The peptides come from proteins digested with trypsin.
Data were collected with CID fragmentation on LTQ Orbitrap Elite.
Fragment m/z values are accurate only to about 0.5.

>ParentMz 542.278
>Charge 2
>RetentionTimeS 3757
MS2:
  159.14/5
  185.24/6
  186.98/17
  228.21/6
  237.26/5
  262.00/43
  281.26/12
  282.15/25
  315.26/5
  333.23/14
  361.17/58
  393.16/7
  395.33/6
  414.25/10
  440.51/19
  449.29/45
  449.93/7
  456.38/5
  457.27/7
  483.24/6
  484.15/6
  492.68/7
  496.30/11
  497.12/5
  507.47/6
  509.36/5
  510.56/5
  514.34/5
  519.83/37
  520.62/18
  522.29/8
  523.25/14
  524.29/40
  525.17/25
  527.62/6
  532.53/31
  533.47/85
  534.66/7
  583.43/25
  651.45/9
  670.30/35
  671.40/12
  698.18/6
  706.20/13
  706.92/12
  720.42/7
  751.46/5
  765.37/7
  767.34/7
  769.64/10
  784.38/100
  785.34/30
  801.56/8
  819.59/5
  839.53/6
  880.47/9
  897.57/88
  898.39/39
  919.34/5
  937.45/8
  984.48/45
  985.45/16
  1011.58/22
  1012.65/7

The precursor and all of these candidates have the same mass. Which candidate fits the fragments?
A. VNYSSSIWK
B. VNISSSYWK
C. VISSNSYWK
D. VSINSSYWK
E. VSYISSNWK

Choice D, VSINSSYWK.

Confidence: 0.99
Peaks accounted for:
y2 +WK 333.23
y3 +Y 496.30
y4 +S 583.43
y5 +S 670.30
y6 +N 784.38
y7 +I 897.57
y7++ 449.29
y8 +S 984.48
b2 +VS 186.98
b4 +IN 414.25
b7 +SSY 751.46
b8 +W 937.45
y2-H2O 315.26
y6-NH3 767.34
y7-NH3 880.47
b3-H2O 282.15
b5-H2O 483.24
prec-H2O++ 533.47
y3 iso1 497.12
y5 iso1 671.40
y6 iso1 785.34
y7 iso1 898.39
y8 iso1 985.45